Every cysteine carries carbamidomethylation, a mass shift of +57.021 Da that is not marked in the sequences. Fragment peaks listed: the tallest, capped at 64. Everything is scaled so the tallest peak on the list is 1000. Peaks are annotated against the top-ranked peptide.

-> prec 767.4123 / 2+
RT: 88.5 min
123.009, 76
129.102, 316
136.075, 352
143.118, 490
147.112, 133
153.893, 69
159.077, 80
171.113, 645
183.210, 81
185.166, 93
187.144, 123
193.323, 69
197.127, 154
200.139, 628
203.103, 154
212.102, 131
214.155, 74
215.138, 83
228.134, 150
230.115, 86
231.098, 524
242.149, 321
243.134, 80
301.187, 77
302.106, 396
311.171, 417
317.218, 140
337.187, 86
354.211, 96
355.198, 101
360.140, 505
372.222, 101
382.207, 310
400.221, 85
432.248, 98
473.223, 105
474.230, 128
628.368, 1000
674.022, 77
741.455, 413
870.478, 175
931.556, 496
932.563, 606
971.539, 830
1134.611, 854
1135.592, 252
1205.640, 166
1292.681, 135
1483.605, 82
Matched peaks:
147.112  y1 +K
317.218  y3 +GL
432.248  y4 +D
628.368  y6 +PV
741.455  y7 +L
870.478  y8 +E
971.539  y9 +T
1134.611  y10 +Y
1205.640  y11 +A
1292.681  y12 +S
171.113  b2 +GL
242.149  b3 +A
400.221  b5 +SA
129.102  y1-H2O
311.171  b4-H2O
382.207  b5-H2O
143.118  a2
214.155  a3
372.222  a5
159.077  int(AS)
197.127  int(PV)
203.103  int(TE-CO)
212.102  int(ASA-H2O)
215.138  int(EL-CO)
230.115  int(ASA)
231.098  int(TE)
243.134  int(EL)
136.075  immonium Y
Interpretation: GLASAYTELPVDGLK - firm, 99%
Explained intensity: 66%
From protein: serine-type D-Ala-D-Ala carboxypeptidase (BSQ49_10235, A0A3Q8CZ66)
Protein's organism: Liquorilactobacillus hordei
Order taken from the database: G1-L2, P10-V11, G13-L14

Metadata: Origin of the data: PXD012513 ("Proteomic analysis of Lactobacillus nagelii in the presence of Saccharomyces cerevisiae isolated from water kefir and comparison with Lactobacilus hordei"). Sample details: organism: Liquorilactobacillus hordei; strain: TMW 1.1822; material: whole culture cells; treatment: none (single culture); time: 10 hour; medium: water kefir medium. The digestion used trypsin. Spectra from Q Exactive HF, fragmentation method HCD.